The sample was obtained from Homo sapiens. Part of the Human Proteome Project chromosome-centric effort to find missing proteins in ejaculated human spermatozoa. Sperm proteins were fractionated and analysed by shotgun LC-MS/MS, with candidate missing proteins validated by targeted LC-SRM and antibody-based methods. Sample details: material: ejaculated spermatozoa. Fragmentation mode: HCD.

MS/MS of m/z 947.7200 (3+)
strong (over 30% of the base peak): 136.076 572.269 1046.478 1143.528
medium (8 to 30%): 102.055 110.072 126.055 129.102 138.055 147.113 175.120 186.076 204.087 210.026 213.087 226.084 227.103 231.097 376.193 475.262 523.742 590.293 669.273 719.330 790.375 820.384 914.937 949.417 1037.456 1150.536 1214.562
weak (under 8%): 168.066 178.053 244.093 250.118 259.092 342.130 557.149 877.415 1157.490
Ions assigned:
175.120 → y1 +R
376.193 → y3 +SN
475.262 → y4 +V
590.293 → y5 +D
719.330 → y6 +E
820.384 → y7 +T
949.417 → y8 +E
1046.478 → y9 +P
523.742 → y9++
1143.528 → y10 +P
572.269 → y10++
1214.562 → y11 +A
259.092 → b2 +EE
342.130 → b3-H2O
102.055 → a1
231.097 → a2
226.084 → EN-H2O internal
227.103 → PE internal
244.093 → EN internal
669.273 → PPETED internal
136.076 → Y immonium
Match: EETENNDSETAEN[Deamidated]YAPPETEDVSNR
Posterior probability: 30%
Close rivals: EETENN[Deamidated]DSETAENYAPPETEDVSNR, probability 30%; EETEN[Deamidated]NDSETAENYAPPETEDVSNR, probability 30%
Neutral mass: 2840.138 Da